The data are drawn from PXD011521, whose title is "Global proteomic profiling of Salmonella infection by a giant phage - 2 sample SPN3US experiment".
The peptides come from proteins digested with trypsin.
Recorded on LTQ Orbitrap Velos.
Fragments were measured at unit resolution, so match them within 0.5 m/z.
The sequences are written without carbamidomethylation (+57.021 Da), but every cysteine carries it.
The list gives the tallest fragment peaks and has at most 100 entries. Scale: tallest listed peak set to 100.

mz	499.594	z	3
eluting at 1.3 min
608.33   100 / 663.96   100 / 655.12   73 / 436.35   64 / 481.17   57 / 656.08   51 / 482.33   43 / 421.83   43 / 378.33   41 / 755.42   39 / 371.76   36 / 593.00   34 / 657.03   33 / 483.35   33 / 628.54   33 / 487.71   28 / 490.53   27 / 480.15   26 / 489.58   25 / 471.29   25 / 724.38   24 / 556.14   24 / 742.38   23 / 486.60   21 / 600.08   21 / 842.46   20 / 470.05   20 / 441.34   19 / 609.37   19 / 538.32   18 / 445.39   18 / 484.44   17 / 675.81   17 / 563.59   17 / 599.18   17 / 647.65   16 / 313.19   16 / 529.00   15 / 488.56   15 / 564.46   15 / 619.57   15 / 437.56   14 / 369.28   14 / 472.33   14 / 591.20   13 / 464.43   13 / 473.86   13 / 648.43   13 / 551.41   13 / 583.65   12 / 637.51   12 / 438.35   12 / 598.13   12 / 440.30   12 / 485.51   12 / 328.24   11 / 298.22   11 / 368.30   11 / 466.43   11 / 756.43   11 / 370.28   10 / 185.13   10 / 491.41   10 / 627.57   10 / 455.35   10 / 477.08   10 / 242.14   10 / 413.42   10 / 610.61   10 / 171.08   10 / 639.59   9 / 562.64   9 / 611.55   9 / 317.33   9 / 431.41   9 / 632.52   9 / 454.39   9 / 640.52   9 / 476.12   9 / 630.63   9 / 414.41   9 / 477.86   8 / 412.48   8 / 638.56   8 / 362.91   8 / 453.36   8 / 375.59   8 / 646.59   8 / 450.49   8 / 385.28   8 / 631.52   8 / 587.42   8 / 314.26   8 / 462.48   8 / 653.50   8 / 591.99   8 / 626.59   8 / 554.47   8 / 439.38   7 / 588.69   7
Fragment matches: 608.33 is y6, 755.42 is y7, 378.33 is y7++, 842.46 is y8, 421.83 is y8++, 471.29 is y9++, 529.00 is y10++, 593.00 is y12++, 628.54 is y13++, 663.96 is y14++, 171.08 is b2, 242.14 is b3, 313.19 is b4, 328.24 is b8++, 742.38 is b9, 371.76 is b9++, 445.39 is b10++, 473.86 is b11++, 675.81 is b15++, 462.48 is y9-H2O++, 436.35 is b10-H2O++, 609.37 is y6 M+1, 756.43 is y7 M+1
What it could be:
  GLAAGADVSFGSFGLK [99%]
Formula: C68H105N17O21 | Theoretical neutral mass: 1495.7671 Da | Intensity explained: 37% | Bonds covered: 10 of 15 | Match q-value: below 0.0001